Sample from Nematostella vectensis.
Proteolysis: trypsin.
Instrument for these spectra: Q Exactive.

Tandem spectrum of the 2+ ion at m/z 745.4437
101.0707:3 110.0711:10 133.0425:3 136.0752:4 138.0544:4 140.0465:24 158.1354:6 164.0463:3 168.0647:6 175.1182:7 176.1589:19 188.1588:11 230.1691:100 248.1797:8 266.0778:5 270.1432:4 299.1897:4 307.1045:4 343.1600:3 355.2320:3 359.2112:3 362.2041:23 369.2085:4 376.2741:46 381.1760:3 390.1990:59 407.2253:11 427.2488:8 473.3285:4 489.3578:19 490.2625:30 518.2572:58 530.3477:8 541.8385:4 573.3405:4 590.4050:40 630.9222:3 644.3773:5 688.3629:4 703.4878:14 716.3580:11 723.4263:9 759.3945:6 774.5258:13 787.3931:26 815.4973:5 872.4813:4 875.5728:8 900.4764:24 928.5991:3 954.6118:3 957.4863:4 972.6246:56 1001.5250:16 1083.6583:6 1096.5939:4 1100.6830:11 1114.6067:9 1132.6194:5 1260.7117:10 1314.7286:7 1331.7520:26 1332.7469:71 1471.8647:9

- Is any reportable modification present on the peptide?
  Yes, the following: a TMT 6/10/11-plex tag on the N-terminus, carbamidomethylation on C1 and a TMT 6/10/11-plex tag on K9.

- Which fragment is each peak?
  y1 = 376.2741, y2 = 489.3578, y3 = 590.4050, y4 = 703.4878, y5 = 774.5258, y6 = 875.5728, y7 = 972.6246, y8 = 1100.6830, b1 = 390.1990, b2 = 518.2572, b4 = 716.3580, b5 = 787.3931, b6 = 900.4764, b7 = 1001.5250, b8 = 1114.6067, y7-H2O = 954.6118, y8-NH3 = 1083.6583, y8-H2O^2+ = 541.8385, b8-H2O = 1096.5939, a1 = 362.2041, a2 = 490.2625, a4 = 688.3629, a5 = 759.3945, a6 = 872.4813, int(PTA) = 270.1432, immonium Q = 101.0707, immonium C(cam) = 133.0425, whole tag = 230.1691

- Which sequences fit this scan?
  [TMT6plex]-C[Carbamidomethyl]QPTAITLK[TMT6plex] (confidence 99%)